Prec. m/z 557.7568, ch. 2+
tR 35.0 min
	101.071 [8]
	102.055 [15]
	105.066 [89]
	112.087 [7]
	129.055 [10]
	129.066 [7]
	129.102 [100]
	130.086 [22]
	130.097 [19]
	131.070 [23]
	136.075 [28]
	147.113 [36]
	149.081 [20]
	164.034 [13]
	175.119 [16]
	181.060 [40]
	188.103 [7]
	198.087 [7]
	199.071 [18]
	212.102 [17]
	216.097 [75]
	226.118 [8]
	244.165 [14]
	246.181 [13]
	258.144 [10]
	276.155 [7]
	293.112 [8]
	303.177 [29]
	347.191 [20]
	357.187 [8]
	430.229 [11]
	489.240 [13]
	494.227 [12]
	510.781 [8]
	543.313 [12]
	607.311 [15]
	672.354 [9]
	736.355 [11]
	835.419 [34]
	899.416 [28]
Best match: SQYEIM[+15.9949]AEK
Estimated probability: 0.99
Mods: oxidation on M6
Calculated mass: 1113.5012 Da
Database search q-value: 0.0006
Species: Mus musculus
Measured neutral mass: 1113.499 Da
Fragment annotation: 129.10 [y1-H2O]; 216.10 [b2]; 147.11 [y1]; 835.42 [y7-CH4SO]; 136.08 [immonium Y]; 899.42 [y7]; 130.09 [y1-NH3]; 347.19 [y3]; 199.07 [b2-NH3]; 102.06 [immonium E]; 607.31 [y5]; 543.31 [y5-CH4SO]; 494.23 [y4]; 736.36 [y6]; 430.23 [y4-CH4SO]; 258.14 [y2-H2O]; 672.35 [y6-CH4SO]; 101.07 [immonium Q]; 188.10 [a2]; 198.09 [b2-H2O]; 276.16 [y2]

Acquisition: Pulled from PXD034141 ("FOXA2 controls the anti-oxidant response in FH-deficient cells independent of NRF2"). The sample was prepared from Mus musculus. Sample details: strain: Fh1fl/fl cell line; material: cells; genotype: wild type (Fh1 floxed); time: 48 hours culture; extract: RIME immunoprecipitation, on-bead tryptic digest. Cleaved with trypsin. The mass spectrometer used was Q Exactive HF, with HCD as the fragmentation method.